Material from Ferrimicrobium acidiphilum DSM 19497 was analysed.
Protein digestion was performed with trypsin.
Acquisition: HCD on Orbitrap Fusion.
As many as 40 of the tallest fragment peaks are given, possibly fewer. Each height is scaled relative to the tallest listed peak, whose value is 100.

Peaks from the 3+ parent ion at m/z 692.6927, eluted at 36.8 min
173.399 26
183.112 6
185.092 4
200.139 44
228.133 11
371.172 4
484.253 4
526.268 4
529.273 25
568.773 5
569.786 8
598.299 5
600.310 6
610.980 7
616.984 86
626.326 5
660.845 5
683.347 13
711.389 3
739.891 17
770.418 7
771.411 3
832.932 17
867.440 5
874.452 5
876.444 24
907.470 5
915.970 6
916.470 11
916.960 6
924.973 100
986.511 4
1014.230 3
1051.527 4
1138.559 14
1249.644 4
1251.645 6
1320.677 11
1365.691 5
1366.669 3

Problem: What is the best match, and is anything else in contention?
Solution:
1) NLPSWLNISSGHGLAPGGNGK 99%

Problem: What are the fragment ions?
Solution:
- 185.092: internal-PS
- 200.139: a2
- 228.133: b2
- 371.172: internal-PSW
- 484.253: internal-LPSW
- 526.268: y12(2+)
- 529.273: y6
- 569.786: y13(2+)
- 598.299: b5
- 600.310: y7
- 616.984: y19(3+)
- 626.326: y14(2+)
- 683.347: y15(2+)
- 711.389: b6
- 739.891: y16(2+)
- 770.418: y9
- 832.932: y17(2+)
- 867.440: y18-H2O(2+)
- 876.444: y18(2+)
- 907.470: y10
- 915.970: y19-H2O(2+)
- 916.470: y19-H2O(2+) M+1
- 924.973: y19(2+)
- 1051.527: y12
- 1138.559: y13
- 1251.645: y14
- 1365.691: y15